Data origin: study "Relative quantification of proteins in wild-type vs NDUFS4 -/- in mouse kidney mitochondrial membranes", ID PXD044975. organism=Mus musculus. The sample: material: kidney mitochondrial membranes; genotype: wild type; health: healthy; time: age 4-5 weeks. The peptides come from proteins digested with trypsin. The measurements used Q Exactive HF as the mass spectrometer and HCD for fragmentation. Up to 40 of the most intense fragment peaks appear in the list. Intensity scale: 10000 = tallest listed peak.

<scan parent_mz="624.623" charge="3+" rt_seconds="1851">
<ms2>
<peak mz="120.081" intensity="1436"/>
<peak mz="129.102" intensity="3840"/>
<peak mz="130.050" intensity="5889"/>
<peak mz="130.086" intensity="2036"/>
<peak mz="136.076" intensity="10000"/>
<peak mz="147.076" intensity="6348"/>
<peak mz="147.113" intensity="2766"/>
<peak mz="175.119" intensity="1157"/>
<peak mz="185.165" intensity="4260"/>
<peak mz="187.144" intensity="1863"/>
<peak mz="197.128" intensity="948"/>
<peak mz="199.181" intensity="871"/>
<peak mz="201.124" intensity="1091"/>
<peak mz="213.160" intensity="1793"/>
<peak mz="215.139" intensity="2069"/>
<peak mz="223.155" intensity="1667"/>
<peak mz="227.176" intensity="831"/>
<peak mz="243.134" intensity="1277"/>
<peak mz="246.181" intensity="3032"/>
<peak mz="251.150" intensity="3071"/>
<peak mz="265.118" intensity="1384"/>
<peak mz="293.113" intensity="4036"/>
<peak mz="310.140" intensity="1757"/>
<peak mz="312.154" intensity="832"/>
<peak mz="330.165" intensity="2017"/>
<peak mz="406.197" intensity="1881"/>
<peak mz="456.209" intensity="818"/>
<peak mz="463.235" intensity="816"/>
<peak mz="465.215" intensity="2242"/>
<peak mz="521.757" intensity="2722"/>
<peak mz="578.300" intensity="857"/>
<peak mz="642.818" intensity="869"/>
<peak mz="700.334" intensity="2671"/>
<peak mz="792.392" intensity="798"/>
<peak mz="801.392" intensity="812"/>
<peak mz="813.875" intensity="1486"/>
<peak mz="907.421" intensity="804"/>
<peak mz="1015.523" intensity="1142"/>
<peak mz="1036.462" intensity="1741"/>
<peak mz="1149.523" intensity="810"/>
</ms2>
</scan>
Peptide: HLHSTHSELLEDYYQ
Confidence: 0.99
Could also be: none close
Theoretical neutral mass: 1870.8486 Da; Intensity explained: 59%; Cleavages seen: 8 of 14; From protein: ATP-binding cassette sub-family D member 3 (Abcd3, P55096); Location: 345-359; Taxon: Mus musculus; Neutral mass: 1870.847 Da; Cleavage: one end was not made by the enzyme
Matched peaks: 136.08 imm(Y) | 147.08 y1 | 130.05 y1-NH3 | 293.11 y2-NH3 | 251.15 b2 | 521.76 b9²⁺ | 700.33 b12²⁺ | 465.22 b8²⁺ | 215.14 int EL-CO | 330.17 int SEL | 310.14 y2 | 223.16 a2 | 243.13 int EL | 199.18 int LL-CO | 642.82 b11²⁺ | 578.30 b10²⁺ | 312.15 int SEL-H2O | 227.18 int LL | 456.21 b8-H2O²⁺